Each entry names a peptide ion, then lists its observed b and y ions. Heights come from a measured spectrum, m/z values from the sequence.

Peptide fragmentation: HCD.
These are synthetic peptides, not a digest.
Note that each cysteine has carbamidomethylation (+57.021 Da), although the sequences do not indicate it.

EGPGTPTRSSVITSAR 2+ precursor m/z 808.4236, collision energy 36
(175.119 0.40) <y1>
(246.156 0.05) <y2>
(333.188 0.03) <y3>
(341.146 0.02) <b4>
(434.236 0.06) <y4>
(442.193 0.03) <b5>
(485.733 0.02) <b10 2+>
(535.267 0.02) <b11 2+>
(547.320 0.06) <y5>
(587.831 0.09) <y11 2+>
(646.388 0.03) <y6>
(715.392 0.07) <y14 2+>
(733.420 0.07) <y7>
(743.902 1.00) <y15 2+>
(820.452 0.19) <y8>
(1069.527 0.08) <b11>
(1182.611 0.07) <b12>
(1441.728 0.06) <b15>

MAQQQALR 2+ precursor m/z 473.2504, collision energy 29
(175.119 0.22) <y1>
(203.085 0.31) <b2>
(288.203 0.21) <y2>
(331.143 0.11) <b3>
(359.240 0.38) <y3>
(372.212 0.12) <y6 2+>
(407.730 0.14) <y7 2+>
(487.299 0.55) <y4>
(615.357 0.99) <y5>
(743.416 1.00) <y6>
(814.453 0.68) <y7>

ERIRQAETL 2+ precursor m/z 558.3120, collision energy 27
(132.102 0.08) <y1>
(233.150 0.23) <y2>
(286.151 0.07) <b2>
(342.201 0.08) <b5 2+>
(377.720 0.07) <b6 2+>
(442.241 0.44) <b7 2+>
(492.765 0.20) <b8 2+>
(493.791 1.00) <y8 2+>
(717.389 0.05) <y6>
(830.473 0.15) <y7>

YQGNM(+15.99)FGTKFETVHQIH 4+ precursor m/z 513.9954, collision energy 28
(156.077 0.48) <y1>
(267.643 0.20) <y4 2+>
(269.161 0.06) <y2>
(292.129 0.34) <b2>
(317.177 0.03) <y5 2+>
(367.701 0.09) <y6 2+>
(397.219 0.06) <y3>
(432.222 0.02) <y7 2+>
(432.895 0.03) <y11 3+>
(481.917 0.04) <y12 3+>
(530.929 0.13) <y13 3+>
(534.278 0.27) <y4>
(568.944 0.09) <y14 3+>
(569.804 0.06) <y9 2+>
(587.951 1.00) <y15 3+>
(630.637 0.12) <y16 3+>
(633.347 0.06) <y5>
(648.838 0.28) <y11 2+>
(722.373 0.28) <y12 2+>
(734.394 0.08) <y6>
(795.890 0.08) <y13 2+>
(863.437 0.04) <y7>
(881.422 0.02) <y15 2+>
(1010.505 0.05) <y8>

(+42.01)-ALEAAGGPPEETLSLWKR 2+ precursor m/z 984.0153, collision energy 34
(175.119 0.19) <y1>
(227.139 0.50) <b2>
(303.214 0.09) <y2>
(356.182 1.00) <b3>
(427.219 0.73) <b4>
(489.293 0.13) <y3>
(498.256 0.18) <b5>
(555.277 0.09) <b6>
(602.377 0.07) <y4>
(612.299 0.03) <b7>
(629.843 0.14) <y10 2+>
(678.370 0.56) <y11 2+>
(689.409 0.15) <y5>
(706.880 0.11) <y12 2+>
(735.391 0.09) <y13 2+>
(770.910 0.06) <y14 2+>
(802.493 0.07) <y6>
(806.428 0.04) <y15 2+>
(903.541 0.13) <y7>
(927.491 0.02) <y17 2+>
(1032.584 0.11) <y8>
(1161.626 0.06) <y9>
(1258.679 0.26) <y10>
(1355.732 0.32) <y11>
(1412.753 0.14) <y12>
(1469.775 0.32) <y13>
(1540.812 0.14) <y14>
(1611.849 0.07) <y15>

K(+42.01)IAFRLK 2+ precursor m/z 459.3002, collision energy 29
(147.113 0.04) <y1>
(260.197 0.02) <y2>
(284.197 0.12) <b2>
(329.705 0.02) <b5 2+>
(355.234 0.05) <b3>
(416.298 0.04) <y3>
(563.366 0.13) <y4>
(634.404 1.00) <y5>
(658.404 0.04) <b5>
(747.488 0.19) <y6>
(771.488 0.03) <b6>

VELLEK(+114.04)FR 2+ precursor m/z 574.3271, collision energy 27
(175.119 0.14) <y1>
(229.118 0.89) <b2>
(322.187 0.13) <y2>
(342.202 0.41) <b3>
(403.730 0.08) <y5 2+>
(455.286 0.07) <b4>
(460.272 0.34) <y6 2+>
(487.271 0.02) <b7 2+>
(524.793 0.09) <y7 2+>
(564.325 0.27) <y3>
(584.329 0.04) <b5>
(693.368 0.90) <y4>
(806.452 0.82) <y5>
(826.467 0.04) <b6>
(919.536 1.00) <y6>
(973.535 0.03) <b7>
(1048.579 0.15) <y7>

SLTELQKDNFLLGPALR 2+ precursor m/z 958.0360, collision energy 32
(175.119 0.58) <y1>
(201.123 0.36) <b2>
(302.171 0.19) <b3>
(431.214 0.28) <b4>
(456.293 0.22) <y4>
(513.314 0.94) <y5>
(544.298 0.14) <b5>
(588.798 0.06) <b10 2+>
(622.362 0.14) <y11 2+>
(626.398 0.47) <y6>
(686.391 0.11) <y12 2+>
(739.482 0.31) <y7>
(742.933 0.19) <y13 2+>
(807.454 0.19) <y14 2+>
(857.978 0.36) <y15 2+>
(886.551 0.22) <y8>
(914.520 0.11) <y16 2+>
(915.478 0.17) <b8>
(1000.594 0.56) <y9>
(1029.521 0.08) <b9>
(1115.621 1.00) <y10>
(1243.716 0.92) <y11>
(1371.774 0.81) <y12>
(1484.858 0.33) <y13>
(1613.901 0.08) <y14>

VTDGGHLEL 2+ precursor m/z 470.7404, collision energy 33
(132.102 0.19) <y1>
(201.123 0.64) <b2>
(374.229 0.02) <y3>
(421.206 0.02) <y8 2+>
(511.287 0.28) <y4>
(567.252 0.08) <b6>
(568.309 0.09) <y5>
(625.330 0.50) <y6>
(680.336 0.05) <b7>
(740.357 0.88) <y7>
(809.379 0.04) <b8>
(841.405 1.00) <y8>

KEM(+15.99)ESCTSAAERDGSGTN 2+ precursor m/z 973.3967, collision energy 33
(133.061 0.14) <y1>
(234.108 0.14) <y2>
(405.180 0.29) <b3>
(534.223 0.43) <b4>
(621.255 0.29) <b5>
(706.311 0.71) <y7>
(756.309 1.00) <b13 2+>
(781.286 0.29) <b6>
(835.354 0.57) <y8>
(906.391 0.86) <y9>
(907.370 0.86) <b17 2+>
(977.428 0.57) <y10>
(1064.460 0.86) <y11>
(1165.508 0.57) <y12>
(1325.539 0.43) <y13>
(1412.571 0.43) <y14>